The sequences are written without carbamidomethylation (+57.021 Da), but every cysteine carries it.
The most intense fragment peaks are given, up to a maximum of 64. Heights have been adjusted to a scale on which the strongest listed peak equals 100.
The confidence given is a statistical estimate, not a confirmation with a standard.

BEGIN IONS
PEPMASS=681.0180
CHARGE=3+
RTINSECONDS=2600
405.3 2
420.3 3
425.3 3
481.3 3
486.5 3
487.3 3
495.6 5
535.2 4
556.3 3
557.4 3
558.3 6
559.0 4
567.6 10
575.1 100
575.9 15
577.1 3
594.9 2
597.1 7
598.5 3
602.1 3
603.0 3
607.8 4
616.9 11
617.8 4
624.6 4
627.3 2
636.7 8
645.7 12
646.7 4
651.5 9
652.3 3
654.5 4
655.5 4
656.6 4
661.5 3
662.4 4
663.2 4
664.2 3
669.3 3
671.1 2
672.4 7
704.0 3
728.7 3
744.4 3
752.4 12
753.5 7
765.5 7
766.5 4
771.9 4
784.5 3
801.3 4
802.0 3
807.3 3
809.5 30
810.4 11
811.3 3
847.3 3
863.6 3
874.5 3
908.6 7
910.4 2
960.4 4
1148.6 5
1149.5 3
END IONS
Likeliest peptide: HGNRGEP[Oxidation]GPAGSVGPVGAVGPR
Conf.: outside chance
Assignments:
556.3 → y6
655.5 → y7 +V
752.4 → y8 +P
809.5 → y9 +G
908.6 → y10 +V
651.5 → b6
567.6 → b12^2
616.9 → b13^2 +V
645.7 → b14^2 +G
771.9 → b17^2 +PVG
652.3 → b6 iso1
753.5 → y8 iso1
810.4 → y9 iso1

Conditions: Organism of origin: Mus musculus. Sample conditions: treatment: pulsed SILAC heavy lysine diet. The protease here was trypsin. MS/MS fragmentation: CID. The fragment scans are low resolution (about ±0.5 m/z).